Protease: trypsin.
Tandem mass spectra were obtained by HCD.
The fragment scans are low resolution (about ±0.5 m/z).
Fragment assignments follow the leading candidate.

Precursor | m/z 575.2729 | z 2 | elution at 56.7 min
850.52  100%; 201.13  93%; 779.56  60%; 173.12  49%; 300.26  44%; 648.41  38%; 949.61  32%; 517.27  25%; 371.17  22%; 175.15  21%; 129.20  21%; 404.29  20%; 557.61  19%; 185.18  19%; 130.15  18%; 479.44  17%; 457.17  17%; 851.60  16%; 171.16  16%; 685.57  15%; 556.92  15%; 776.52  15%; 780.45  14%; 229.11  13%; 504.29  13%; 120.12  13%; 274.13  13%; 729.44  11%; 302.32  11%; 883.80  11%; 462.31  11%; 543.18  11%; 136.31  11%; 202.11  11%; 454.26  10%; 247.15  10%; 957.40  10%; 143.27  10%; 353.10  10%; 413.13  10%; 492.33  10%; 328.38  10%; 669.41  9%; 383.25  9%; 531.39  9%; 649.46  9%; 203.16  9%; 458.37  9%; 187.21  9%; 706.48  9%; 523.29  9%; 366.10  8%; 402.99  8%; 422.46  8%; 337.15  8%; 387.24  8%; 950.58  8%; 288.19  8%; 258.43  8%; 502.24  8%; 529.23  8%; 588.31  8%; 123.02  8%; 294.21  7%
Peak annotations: y1 +R (175.15), y3 +ND (404.29), y4 +L (517.27), y5 +M (648.41), y6 +M (779.56), y7 +A (850.52), y8 +V (949.61), b2 +AE (201.13), b3 +V (300.26), b4 +A (371.17), b5 +M (502.24), y3-NH3 (387.24), a2 (173.12), y5 M+1 (649.46), y6 M+1 (780.45), y7 M+1 (851.60), y8 M+1 (950.58)
Peptide matches: {"AEVAMMLNDR": "confident"}
Mods: none; Precursor error: -0.5 ppm; Taxon: Deinococcus radiodurans; Neutral mass: 1148.531 Da